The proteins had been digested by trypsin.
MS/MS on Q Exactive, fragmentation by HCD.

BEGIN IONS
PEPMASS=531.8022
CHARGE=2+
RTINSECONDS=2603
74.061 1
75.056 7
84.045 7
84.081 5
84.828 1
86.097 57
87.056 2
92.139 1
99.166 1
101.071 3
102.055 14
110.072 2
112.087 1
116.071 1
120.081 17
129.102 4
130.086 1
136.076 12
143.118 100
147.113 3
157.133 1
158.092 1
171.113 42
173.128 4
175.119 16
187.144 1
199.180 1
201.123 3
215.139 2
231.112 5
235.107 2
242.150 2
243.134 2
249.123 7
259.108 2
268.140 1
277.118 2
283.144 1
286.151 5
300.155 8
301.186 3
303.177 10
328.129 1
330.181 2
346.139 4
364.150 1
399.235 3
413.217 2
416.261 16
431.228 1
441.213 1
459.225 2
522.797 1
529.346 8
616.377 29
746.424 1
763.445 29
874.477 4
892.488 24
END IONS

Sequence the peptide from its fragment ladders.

Since the precursor at m/z 531.8022 has charge 2+, its neutral mass is 1061.590 Da.

Series: y; read from: C-terminus; start: water plus a proton (19.018):
y1 175.119: +156.101 = R
y2 303.177: +128.058 = Q
y3 416.261: +113.084 = L/I
y4 529.346: +113.085 = L/I
y5 616.377: +87.031 = S
y6 763.445: +147.068 = F
y7 892.488: +129.043 = E
Last y ion to whole peptide (MH+): 170.11 = a gap (could be A + V, or G + L/I, in either order)

From the N-terminus, the b series, with one proton (1.007) as its origin:
b2 171.113: +170.106 = a gap (could be A + V, or G + L/I, in either order)
b3 300.155: +129.042 = E

Partial sequence: [170.106]EFSLLQR. L = Leu or Ile.

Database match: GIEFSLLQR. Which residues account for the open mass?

170.106 = GI (calculated 170.106)
Peptide mass: 1061.587 Da (calculated).

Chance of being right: 0.99
Fragment assignments: 143.118 a2; 86.097 imm. L/I; 171.113 b2; 616.377 y5; 763.445 y6; 892.488 y7; 120.081 imm. F; 175.119 y1; 416.261 y3; 102.055 imm. E; 303.177 y2; 529.346 y4; 300.155 b3; 249.123 internal-EF-CO; 84.045 imm. E-H2O; 286.151 y2-NH3; 874.477 y7-H2O; 173.128 internal-SL-CO; 346.139 internal-EFS-H2O; 399.235 y3-NH3; 201.123 internal-SL; 101.071 imm. Q; 235.107 internal-FS; 215.139 internal-IE-CO; 259.108 internal-EF-H2O; 242.150 internal-LQ; 277.118 internal-EF; 243.134 internal-IE; 158.092 y1-NH3; 112.087 imm. R-NH3; 522.797 prec-H2O 2+; 746.424 y6-NH3; 364.150 internal-EFS